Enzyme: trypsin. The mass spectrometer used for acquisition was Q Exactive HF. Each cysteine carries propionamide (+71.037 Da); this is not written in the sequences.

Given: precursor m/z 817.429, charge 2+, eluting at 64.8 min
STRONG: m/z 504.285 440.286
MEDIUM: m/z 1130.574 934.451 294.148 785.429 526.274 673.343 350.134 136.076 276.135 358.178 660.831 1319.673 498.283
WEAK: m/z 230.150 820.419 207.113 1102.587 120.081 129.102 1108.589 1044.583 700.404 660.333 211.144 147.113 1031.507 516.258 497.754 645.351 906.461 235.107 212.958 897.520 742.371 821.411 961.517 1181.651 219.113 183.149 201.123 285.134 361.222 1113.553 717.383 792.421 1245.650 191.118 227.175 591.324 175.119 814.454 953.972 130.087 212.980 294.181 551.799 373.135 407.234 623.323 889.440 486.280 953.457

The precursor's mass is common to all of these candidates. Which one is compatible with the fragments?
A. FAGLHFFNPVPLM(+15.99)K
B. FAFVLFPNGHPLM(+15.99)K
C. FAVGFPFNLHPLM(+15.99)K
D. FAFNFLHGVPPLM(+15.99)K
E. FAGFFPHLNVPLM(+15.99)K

A.

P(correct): 0.99
Ion assignments: {"imm. F": 120.081, "y1-H2O+": 129.102, "y1-NH3+": 130.087, "y1+": 147.113, "int PL-CO": 183.149, "a2+": 191.118, "int PL": 211.144, "b2+": 219.113, "y2-CH4SO+": 230.150, "b3+": 276.135, "int HF": 285.134, "y2+": 294.148, "int PVP": 294.181, "int PLM(+15.99)": 358.178, "y3+": 407.234, "y4-CH4SO+": 440.286, "a5+": 498.283, "y4+": 504.285, "b9++": 516.258, "b5+": 526.274, "y10-CH4SO++": 591.324, "y10++": 623.323, "a6+": 645.351, "b6+": 673.343, "y6+": 700.404, "parent-CH4SO++": 785.429, "a7+": 792.421, "y7+": 814.454, "b7+": 820.419, "y8-CH4SO+": 897.520, "a8+": 906.461, "b8+": 934.451, "y8+": 961.517, "b9+": 1031.507, "y9-CH4SO+": 1044.583, "a10+": 1102.587, "y9+": 1108.589, "b10-NH3+": 1113.553, "b10+": 1130.574, "y10-CH4SO+": 1181.651, "y10+": 1245.650}